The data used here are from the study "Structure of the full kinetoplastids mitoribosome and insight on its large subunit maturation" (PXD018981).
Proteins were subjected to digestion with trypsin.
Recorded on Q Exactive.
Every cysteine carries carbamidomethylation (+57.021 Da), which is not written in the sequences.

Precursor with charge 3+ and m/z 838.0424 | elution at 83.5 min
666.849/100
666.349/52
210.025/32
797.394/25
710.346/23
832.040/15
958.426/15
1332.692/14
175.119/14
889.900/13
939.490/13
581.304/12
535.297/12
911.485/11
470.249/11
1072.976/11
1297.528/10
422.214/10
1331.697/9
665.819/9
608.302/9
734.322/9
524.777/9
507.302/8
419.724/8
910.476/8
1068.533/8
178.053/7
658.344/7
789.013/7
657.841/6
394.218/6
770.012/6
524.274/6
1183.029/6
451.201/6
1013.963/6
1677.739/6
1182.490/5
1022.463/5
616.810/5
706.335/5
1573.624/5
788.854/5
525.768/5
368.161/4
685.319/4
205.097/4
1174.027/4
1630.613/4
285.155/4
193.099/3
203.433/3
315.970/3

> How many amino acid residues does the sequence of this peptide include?
A total of 20 residues.

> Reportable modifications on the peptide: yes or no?
Negative.

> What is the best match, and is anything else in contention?
FGYTQHTTMDDFETKEYKDR (high, 99%)

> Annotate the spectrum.
175.119 is y1, 205.097 is b2, 368.161 is b3, 419.724 is y6++, 451.201 is b4-H2O, 470.249 is y7++, 525.768 is y8-H2O++, 581.304 is y4, 608.302 is y9++, 665.819 is y10++, 706.335 is a6, 710.346 is y5, 734.322 is b6, 770.012 is y18+++, 788.854 is y12++, 789.013 is y19+++, 832.040 is p-H2O+++, 889.900 is y14++, 939.490 is y7, 958.426 is y15++, 1022.463 is y16++, 1068.533 is y8, 1072.976 is y17++, 1174.027 is y19-H2O++, 1182.490 is b10, 1183.029 is y19++, 1297.528 is b11, 1573.624 is b13, 1677.739 is y13